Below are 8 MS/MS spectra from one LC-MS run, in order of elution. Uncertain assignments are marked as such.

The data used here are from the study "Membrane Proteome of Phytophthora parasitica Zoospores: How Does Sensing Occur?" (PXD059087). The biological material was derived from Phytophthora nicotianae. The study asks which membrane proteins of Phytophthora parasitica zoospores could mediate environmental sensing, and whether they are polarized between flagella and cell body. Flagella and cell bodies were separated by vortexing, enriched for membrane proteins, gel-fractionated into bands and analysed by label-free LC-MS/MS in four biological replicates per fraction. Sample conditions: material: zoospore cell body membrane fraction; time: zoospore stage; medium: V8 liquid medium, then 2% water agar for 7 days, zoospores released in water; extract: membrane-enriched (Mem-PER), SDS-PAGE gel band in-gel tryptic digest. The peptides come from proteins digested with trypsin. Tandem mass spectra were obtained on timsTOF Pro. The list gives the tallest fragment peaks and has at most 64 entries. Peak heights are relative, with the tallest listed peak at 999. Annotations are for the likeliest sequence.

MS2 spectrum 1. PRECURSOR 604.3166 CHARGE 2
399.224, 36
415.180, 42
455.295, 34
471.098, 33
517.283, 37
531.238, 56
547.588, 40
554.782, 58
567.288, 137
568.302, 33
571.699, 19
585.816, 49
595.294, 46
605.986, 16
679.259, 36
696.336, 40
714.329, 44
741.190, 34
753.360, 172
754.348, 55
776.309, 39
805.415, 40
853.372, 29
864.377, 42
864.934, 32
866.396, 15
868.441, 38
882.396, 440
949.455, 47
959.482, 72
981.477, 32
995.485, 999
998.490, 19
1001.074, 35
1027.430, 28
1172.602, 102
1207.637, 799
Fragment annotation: none made
Assignment: no confident match

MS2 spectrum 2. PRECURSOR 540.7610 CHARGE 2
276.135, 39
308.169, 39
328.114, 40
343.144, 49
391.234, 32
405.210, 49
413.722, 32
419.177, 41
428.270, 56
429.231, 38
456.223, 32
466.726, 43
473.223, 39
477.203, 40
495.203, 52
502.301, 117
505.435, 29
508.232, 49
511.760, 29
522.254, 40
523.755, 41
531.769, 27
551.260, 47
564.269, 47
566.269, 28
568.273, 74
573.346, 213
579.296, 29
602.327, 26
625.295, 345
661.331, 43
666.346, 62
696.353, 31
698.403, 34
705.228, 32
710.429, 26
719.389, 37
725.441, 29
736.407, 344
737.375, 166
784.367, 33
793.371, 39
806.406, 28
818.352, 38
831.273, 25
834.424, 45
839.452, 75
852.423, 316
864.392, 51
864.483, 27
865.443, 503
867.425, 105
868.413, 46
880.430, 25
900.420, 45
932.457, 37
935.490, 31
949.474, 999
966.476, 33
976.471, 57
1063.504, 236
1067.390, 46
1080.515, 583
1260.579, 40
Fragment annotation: 405.210 y4+ | 568.273 y5+ +Y | 625.295 y6+ +G | 852.423 y8+ +NI | 949.474 y9+ +P | 343.144 b3+ +MPN | 932.457 y9-NH3+ | 466.726 y9-NH3++ | 1080.515 precursor+
Assignment: MPNIGYGSNK
How sure: probable, 95%
Molecular formula: C46H73N13O15S; Calculated mass: 1079.5070 Da; Cleavages seen: 6 of 9; Residues the ladder does not order: G7-K10

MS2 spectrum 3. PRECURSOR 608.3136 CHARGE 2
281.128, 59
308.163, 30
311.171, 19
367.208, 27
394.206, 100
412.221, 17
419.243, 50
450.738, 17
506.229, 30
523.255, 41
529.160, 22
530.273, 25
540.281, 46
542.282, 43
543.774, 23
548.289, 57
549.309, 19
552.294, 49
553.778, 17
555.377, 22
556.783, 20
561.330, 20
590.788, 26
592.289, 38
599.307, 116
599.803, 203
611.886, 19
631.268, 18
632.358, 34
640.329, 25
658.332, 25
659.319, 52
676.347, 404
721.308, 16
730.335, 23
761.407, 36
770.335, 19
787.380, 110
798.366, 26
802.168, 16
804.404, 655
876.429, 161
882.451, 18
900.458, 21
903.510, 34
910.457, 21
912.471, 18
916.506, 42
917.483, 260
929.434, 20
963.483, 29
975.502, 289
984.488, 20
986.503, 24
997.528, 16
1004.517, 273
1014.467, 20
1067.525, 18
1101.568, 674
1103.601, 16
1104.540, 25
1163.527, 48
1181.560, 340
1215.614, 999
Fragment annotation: none made
Assignment: unknown

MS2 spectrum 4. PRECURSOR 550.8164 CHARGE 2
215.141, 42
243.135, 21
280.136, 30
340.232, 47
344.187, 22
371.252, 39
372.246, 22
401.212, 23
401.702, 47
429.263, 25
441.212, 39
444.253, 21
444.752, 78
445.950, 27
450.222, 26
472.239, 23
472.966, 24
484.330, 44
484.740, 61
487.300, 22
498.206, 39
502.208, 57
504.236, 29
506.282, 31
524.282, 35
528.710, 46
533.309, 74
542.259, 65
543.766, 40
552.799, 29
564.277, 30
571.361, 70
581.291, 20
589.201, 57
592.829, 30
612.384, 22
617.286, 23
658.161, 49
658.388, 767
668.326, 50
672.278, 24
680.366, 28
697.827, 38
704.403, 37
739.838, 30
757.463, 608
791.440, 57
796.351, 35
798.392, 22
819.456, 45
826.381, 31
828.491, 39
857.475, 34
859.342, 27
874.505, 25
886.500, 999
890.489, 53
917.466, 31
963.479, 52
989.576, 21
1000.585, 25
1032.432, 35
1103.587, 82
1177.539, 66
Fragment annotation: 484.330 y4+ | 571.361 y5+ +S | 658.388 y6+ +S | 757.463 y7+ +V | 886.500 y8+ +E | 215.141 b2+ +TL | 344.187 b3+ +E | 243.135 int. LE
Assignment: TLEVSSLPVR
How sure: likely, 80%
Close rivals: another sequence or form (unlikely, 20%)

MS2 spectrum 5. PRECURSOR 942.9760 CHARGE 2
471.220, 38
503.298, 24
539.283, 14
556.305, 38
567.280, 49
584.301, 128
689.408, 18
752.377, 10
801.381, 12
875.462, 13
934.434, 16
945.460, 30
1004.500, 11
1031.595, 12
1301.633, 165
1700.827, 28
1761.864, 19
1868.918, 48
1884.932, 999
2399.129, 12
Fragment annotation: 503.298 y4+ | 875.462 y8+ | 1004.500 y9+ +E | 567.280 y10++ +E | 1301.633 y12+ +PA | 1700.827 y16+ | 471.220 b5+ | 584.301 b6+ +I | 1884.932 precursor+
Assignment: LAGNDIPAEEADSVQLSR
How sure: probable, 90%
Molecular formula: C78H129N23O31; Calculated mass: 1883.9225 Da; Cleavages seen: 7 of 17; Residues the ladder does not order: L1-A2, G3-D5, P7-A8, A11-V14, Q15-R18

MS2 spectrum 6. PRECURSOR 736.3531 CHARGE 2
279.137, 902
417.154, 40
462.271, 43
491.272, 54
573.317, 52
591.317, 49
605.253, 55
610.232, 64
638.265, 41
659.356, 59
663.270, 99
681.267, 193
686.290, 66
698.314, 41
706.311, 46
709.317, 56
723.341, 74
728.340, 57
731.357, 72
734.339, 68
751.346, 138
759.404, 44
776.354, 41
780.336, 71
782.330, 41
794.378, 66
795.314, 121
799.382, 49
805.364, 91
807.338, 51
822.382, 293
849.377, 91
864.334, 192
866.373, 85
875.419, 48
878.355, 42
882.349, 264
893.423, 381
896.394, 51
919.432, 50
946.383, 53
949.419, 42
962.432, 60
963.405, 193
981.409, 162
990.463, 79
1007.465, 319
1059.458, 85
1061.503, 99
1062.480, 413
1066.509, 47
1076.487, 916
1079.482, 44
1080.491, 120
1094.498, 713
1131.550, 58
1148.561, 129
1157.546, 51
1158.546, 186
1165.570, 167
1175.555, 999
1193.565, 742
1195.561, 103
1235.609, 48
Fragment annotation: none made
Assignment: unidentified

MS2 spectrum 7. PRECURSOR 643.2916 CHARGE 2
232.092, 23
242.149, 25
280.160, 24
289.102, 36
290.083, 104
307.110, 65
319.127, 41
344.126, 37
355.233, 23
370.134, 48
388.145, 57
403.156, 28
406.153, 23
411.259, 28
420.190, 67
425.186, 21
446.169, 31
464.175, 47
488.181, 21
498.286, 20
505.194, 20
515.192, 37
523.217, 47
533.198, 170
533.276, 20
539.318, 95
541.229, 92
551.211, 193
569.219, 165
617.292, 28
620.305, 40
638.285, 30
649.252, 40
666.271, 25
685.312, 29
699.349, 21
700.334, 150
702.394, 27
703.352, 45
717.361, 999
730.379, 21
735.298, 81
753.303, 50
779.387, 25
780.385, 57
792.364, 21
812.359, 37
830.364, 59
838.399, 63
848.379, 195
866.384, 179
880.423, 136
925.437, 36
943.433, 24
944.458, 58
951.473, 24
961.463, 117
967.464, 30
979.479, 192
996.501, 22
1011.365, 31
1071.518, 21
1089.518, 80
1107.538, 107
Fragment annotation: none made
Assignment: unknown

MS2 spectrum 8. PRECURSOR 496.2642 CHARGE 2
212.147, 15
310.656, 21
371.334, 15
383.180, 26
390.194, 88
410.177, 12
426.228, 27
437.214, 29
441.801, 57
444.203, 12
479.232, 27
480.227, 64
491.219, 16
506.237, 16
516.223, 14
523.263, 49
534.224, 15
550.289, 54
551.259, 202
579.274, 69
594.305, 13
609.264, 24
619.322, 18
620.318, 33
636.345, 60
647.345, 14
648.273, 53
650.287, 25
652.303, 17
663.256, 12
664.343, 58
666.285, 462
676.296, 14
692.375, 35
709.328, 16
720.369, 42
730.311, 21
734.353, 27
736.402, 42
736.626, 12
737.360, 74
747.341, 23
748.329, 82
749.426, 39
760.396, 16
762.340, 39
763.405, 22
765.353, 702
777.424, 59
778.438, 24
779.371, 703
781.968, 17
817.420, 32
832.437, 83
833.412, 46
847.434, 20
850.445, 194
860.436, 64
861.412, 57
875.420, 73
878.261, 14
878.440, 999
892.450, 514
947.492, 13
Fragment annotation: none made
Assignment: no peptide assigned